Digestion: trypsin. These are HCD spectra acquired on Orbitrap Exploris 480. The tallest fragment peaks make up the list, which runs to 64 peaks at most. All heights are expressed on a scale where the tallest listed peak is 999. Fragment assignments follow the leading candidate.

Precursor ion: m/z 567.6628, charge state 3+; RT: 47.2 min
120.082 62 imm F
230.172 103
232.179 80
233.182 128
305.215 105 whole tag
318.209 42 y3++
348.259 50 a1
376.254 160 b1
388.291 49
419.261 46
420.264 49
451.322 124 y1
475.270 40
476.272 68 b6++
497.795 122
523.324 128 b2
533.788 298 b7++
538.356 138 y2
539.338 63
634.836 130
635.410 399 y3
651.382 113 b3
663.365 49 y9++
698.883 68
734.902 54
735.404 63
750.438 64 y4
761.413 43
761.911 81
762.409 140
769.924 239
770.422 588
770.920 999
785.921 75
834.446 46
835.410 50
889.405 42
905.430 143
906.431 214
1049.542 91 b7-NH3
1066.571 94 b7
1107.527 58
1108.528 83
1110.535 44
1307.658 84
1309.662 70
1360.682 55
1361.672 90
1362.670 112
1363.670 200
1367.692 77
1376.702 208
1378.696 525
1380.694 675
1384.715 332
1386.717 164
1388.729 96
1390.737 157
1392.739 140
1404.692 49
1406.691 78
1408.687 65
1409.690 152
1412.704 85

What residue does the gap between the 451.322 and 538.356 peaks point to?
It works out to 87.034, which fits serine (S) (residue mass 87.032).

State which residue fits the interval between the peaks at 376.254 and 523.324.
The two peaks differ by 147.070; this matches phenylalanine (F), residue mass 147.068.

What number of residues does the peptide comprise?
The peptide has 10 residues.

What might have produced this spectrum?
{"[TMTpro]-AFQSGRDPSK[TMTpro]": "near certain"}

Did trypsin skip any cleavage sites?
Yes; the enzyme missed 1, after R6.

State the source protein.
480-kDa ankyrinG (Ank3, W6PPR4), residues 2269 to 2278.

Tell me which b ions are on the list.
b1, b2, b3, b6 and b7.